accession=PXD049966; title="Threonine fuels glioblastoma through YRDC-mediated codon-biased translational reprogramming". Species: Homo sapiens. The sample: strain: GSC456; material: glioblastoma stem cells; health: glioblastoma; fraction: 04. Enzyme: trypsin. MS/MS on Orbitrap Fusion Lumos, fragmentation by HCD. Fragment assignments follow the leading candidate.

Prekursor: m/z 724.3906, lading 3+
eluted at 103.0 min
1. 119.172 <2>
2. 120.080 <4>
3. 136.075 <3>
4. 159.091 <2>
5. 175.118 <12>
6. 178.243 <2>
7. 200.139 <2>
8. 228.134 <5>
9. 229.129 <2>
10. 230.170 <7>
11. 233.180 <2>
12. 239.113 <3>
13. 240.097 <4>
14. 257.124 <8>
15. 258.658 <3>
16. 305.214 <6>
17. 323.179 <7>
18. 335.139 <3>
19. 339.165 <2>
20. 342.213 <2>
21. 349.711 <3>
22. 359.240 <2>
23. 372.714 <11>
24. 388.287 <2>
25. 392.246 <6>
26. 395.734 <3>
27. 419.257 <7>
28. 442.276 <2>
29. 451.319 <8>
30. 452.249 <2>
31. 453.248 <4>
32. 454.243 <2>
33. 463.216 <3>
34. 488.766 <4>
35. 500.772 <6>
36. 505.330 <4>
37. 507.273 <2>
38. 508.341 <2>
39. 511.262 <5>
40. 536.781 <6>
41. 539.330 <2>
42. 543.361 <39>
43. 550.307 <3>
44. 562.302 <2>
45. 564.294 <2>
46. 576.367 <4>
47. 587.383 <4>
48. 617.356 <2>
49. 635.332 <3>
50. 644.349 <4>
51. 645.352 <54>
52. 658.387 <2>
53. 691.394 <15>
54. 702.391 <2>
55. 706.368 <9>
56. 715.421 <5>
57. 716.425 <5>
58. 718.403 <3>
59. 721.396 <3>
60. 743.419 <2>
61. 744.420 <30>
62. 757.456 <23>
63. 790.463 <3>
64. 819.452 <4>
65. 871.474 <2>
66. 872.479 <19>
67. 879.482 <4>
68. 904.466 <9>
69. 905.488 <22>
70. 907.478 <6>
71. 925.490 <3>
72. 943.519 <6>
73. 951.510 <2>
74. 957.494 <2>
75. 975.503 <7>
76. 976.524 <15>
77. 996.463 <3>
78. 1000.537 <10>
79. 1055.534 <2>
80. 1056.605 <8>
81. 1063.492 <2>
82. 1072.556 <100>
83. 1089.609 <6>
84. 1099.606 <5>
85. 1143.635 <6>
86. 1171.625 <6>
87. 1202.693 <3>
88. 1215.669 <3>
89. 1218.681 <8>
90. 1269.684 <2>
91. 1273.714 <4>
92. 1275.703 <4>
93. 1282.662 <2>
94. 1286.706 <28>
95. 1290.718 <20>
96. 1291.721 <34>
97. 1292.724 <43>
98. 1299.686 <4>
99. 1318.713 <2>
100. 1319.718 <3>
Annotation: 120.08 imm(F); 159.09 imm(W); 305.21 intact tag; 419.26 b2; 453.25 QQVP internal; 511.26 PAGER internal; 536.78 y9++; 562.30 y4; 617.36 a4; 645.35 b4; 716.43 a5; 718.40 y5; 744.42 b5; 872.48 b6; 904.47 y7; 957.49 y8-H2O; 975.50 y8; 1000.54 b7; 1055.53 y9-NH3; 1072.56 y9; 1099.61 b8; 1171.63 y10; 1282.66 y11-NH3; 1299.69 y11
Peptide matches:
1. (tmtpro)-GGPEVQQVPAGERPLWF | firm
Elemental formula: C94[13C]7H152N24[15N]2O27
Share of listed intensity explained: 37%
Cleavages seen: 10 of 16
Protein match: Fatty acid synthase (FASN, P49327)
Taxon: Homo sapiens
Precursor neutral mass: 2170.150 Da
Order not fixed by the main ion series: G1-G2, P3-E4, G11-E12, P14-F17